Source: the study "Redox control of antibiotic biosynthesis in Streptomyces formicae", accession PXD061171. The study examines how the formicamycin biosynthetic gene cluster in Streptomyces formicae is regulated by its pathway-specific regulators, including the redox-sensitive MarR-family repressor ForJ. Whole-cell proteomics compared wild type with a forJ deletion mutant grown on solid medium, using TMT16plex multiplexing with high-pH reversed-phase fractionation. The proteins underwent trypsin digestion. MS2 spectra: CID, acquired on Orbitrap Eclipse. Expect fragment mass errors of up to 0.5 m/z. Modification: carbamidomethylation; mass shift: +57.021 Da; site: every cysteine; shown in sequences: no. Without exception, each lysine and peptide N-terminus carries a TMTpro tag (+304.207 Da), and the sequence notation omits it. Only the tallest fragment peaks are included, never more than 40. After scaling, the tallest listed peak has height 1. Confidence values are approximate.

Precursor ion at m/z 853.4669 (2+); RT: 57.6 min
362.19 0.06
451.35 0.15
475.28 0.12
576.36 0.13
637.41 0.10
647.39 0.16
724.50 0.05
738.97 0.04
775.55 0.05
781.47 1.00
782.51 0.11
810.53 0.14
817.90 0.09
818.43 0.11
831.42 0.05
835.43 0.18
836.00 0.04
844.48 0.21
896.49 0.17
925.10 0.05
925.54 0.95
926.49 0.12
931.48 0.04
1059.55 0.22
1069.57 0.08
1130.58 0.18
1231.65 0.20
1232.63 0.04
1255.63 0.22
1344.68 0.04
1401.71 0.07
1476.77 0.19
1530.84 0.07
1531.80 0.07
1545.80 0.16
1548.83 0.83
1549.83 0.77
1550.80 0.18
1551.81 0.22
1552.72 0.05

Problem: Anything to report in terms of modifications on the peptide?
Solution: Negative.

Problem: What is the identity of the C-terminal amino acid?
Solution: Residue: lysine (K).

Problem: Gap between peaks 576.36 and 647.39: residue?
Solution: gap=71.03; residue=alanine (A); residue mass=71.04

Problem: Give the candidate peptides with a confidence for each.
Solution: GLTAYDGSGEK, 99%

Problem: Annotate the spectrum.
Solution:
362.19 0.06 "b1"
451.35 0.15 "y1"
475.28 0.12 "b2"
576.36 0.13 "b3"
637.41 0.10 "y3"
647.39 0.16 "b4"
724.50 0.05 "y4"
738.97 0.04 "?"
775.55 0.05 "?"
781.47 1.00 "y5"
782.51 0.11 "y5 iso1"
810.53 0.14 "b5"
817.90 0.09 "?"
818.43 0.11 "?"
831.42 0.05 "?"
835.43 0.18 "?"
836.00 0.04 "?"
844.48 0.21 "prec-H2O^2"
896.49 0.17 "y6"
925.10 0.05 "?"
925.54 0.95 "b6"
926.49 0.12 "b6 iso1"
931.48 0.04 "?"
1059.55 0.22 "y7"
1069.57 0.08 "b8"
1130.58 0.18 "y8"
1231.65 0.20 "y9"
1232.63 0.04 "y9 iso1"
1255.63 0.22 "b10"
1344.68 0.04 "y10"
1401.71 0.07 "?"
1476.77 0.19 "?"
1530.84 0.07 "?"
1531.80 0.07 "?"
1545.80 0.16 "?"
1548.83 0.83 "?"
1549.83 0.77 "?"
1550.80 0.18 "?"
1551.81 0.22 "?"
1552.72 0.05 "?"

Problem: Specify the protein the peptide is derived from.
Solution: PRC-barrel domain-containing protein (KY5_6535, A0A291QJC0), residues 15 to 25.